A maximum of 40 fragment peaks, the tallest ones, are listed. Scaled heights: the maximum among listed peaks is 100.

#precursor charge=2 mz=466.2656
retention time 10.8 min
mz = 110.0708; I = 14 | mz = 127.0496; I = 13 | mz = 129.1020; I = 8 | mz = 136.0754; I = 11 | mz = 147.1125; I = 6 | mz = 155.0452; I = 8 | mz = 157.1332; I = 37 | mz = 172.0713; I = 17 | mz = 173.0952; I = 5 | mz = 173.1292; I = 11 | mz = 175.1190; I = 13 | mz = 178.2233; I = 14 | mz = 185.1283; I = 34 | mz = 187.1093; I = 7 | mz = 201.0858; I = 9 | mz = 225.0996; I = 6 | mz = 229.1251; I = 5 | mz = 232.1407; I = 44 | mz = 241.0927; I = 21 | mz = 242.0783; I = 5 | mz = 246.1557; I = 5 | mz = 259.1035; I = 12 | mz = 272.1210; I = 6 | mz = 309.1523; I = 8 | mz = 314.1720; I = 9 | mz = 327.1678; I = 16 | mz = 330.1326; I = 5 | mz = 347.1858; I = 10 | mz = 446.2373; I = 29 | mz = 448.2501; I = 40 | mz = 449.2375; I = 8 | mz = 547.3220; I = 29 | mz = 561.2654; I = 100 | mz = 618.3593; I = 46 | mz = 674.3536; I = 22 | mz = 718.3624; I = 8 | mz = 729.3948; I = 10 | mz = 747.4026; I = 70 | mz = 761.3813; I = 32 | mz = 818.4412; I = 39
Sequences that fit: {"LAEAVTTAR": "99%"}
Elemental formula: C39H70N12O14
Calculated mass: 930.5134 Da
Precursor error: +3.4 ppm
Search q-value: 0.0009
Observed mass: 930.517 Da
Order taken from the database: none
Assignments:
157.1332,a2
175.1190,y1
185.1283,b2
201.0858,internal AE
246.1557,y2
314.1720,b3
448.2501,y4
547.3220,y5
618.3593,y6
729.3948,y7-18
747.4026,y7
818.4412,y8

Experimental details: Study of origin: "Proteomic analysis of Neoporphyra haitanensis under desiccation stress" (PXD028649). Biological source: Pyropia haitanensis. Experimental condition: material: thalli; treatment: hydrated (control). The protease used was trypsin. MS instrument: Orbitrap Fusion Lumos | fragmentation: HCD.